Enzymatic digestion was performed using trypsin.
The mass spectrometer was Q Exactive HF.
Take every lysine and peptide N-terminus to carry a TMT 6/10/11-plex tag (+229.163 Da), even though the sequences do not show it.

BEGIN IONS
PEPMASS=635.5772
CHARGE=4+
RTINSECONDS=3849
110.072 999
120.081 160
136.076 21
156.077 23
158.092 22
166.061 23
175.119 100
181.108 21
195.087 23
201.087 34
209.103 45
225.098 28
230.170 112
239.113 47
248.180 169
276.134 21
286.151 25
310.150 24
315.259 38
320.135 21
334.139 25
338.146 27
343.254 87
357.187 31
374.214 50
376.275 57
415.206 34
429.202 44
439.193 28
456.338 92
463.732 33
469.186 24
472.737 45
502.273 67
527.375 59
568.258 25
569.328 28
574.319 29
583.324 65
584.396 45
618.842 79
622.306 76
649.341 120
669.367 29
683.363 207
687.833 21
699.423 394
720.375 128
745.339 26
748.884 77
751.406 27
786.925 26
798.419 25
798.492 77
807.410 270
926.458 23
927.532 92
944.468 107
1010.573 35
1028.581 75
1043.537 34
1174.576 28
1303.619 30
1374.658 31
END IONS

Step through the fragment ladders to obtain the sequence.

For precursor m/z 635.5772 and charge 4+: neutral mass 2538.280 Da.

Series: y; read from: C-terminus; start: water plus a proton (19.018):
y1 175.119: +156.101 = R
y3 374.214: +199.095 = a gap that fits A + Q (order open)
y4 502.273: +128.059 = Q
y5 649.341: +147.068 = F
y6 720.375: +71.034 = A
y7 807.410: +87.035 = S
y8 944.468: +137.058 = H
y9 1043.537: +99.069 = V
y10 1174.576: +131.039 = M
y11 1303.619: +129.043 = E
y12 1374.658: +71.039 = A
Last y ion to MH+: 1164.63 = residues left unassigned

b ions: N-terminus first, starting mass one proton (1.007):
b1 343.254: +342.247 = L/I with the terminal +229.16
b2 456.338: +113.084 = L/I
b3 527.375: +71.037 = A
b4 584.396: +57.021 = G
b5 699.423: +115.027 = D
b6 798.492: +99.069 = V
b7 927.532: +129.040 = E
b8 1028.581: +101.049 = T

Across the two ladders, b 1028.581 to the complement of y 1374.658: 137.06 = H

What the steps support is LLAGDVETHAEMVHSAFQ(199.095 Da)R; they leave the rest open. Leu and Ile weigh the same, so both are written L.

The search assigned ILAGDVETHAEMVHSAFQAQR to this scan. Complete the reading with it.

AQ accounts for the 199.095 gap (calc. 199.096).
Calculated mass 2538.285 Da; observed 2538.280 Da.

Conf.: almost certain
Ions assigned:
110.07 immonium H
699.42 b5
807.41 y7
683.36 b11²⁺
120.08 immonium F
720.38 y6
649.34 y5
230.17 cleaved tag
944.47 y8
175.12 y1
456.34 b2
927.53 b7
343.25 b1
618.84 b10²⁺
748.88 b12²⁺
798.49 b6
1028.58 b8
502.27 y4
583.32 b9²⁺
527.38 b3
374.21 y3
239.11 internal TH
584.40 b4
472.74 y8²⁺
209.10 internal HA
315.26 a1
1010.57 b8-H2O
1043.54 y9
201.09 internal AE
463.73 y8-H2O²⁺
1374.66 y12
357.19 y3-NH3
1303.62 y11
574.32 b9-H2O²⁺
439.19 internal ETHA
225.10 internal HS
1174.58 y10
338.15 internal HAE
286.15 y2-NH3
798.42 b13²⁺
469.19 internal HAEM
310.15 internal THA
926.46 y8-H2O
158.09 y1-NH3
276.13 internal FQ
320.14 internal HAE-H2O
181.11 internal HA-CO
687.83 y12²⁺